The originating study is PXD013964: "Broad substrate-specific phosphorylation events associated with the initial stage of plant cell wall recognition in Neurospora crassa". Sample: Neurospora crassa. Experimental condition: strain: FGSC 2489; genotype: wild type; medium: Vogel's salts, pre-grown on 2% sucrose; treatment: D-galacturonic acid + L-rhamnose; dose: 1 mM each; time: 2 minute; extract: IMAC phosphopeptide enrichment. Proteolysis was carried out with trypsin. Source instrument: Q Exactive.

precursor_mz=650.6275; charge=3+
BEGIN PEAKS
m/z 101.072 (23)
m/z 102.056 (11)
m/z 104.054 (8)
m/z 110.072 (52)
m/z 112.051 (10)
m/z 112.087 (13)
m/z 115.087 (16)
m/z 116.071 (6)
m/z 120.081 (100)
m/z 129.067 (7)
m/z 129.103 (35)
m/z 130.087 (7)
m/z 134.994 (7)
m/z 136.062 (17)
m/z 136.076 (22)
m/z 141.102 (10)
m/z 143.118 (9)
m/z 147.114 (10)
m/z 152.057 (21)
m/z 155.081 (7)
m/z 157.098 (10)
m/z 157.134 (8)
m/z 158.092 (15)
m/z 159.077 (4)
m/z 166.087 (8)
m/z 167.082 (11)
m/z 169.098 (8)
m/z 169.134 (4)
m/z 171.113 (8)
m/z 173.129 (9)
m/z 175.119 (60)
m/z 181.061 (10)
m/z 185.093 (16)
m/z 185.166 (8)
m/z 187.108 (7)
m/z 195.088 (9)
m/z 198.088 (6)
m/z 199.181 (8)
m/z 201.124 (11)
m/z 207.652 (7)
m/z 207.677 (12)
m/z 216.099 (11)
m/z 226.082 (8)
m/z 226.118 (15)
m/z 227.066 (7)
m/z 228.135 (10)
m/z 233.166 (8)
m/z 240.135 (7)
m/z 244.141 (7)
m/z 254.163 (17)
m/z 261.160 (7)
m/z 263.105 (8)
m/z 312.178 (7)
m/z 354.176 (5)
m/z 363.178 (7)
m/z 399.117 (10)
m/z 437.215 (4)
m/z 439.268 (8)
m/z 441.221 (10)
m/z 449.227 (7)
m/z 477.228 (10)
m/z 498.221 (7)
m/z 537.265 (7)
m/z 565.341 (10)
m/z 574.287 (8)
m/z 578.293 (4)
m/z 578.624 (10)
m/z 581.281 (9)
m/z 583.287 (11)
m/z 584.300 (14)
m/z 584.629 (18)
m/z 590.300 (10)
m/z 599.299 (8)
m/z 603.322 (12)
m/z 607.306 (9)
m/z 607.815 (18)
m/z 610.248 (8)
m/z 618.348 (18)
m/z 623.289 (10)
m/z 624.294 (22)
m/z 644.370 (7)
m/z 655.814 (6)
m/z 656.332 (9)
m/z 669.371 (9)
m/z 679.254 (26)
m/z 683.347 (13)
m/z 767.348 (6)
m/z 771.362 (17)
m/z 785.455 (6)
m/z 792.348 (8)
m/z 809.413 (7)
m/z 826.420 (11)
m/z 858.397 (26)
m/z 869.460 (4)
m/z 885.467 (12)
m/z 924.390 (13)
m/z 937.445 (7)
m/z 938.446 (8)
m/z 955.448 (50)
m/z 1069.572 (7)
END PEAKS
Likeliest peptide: RSS(ph)QASLNAPSFFNMGR
Reliability: 75%
Runners-up: RS(ph)SQASLNAPSFFNMGR, 10%; RSSQAS(ph)LNAPSFFNMGR, 10%
The doubt is over which residue is modified.
Protein: protein-tyrosine-phosphatase (NCU05364, Q1K8L1) | Protein positions: 265-281 | Neutral mass: 1948.861 Da
Ion assignments, taking the likeliest candidate:
y1	175.119
y3	363.178
y4	477.228
y5	624.294
y6	771.362
y7	858.397
y8	955.448
b2	244.141
b8	924.390
b9²⁺	498.221
y1-NH3	158.092
y8-H2O	937.445
b4-H3PO4	441.221
b6-H3PO4	599.299
b6-H2O	679.254
b7-H2O	792.348
b8-H3PO4	826.420
b9-H3PO4²⁺	449.227
imm(Q)	101.072
imm(M)	104.054
imm(R-NH3)	112.087
imm(F)	120.081
y8-H2O M+1	938.446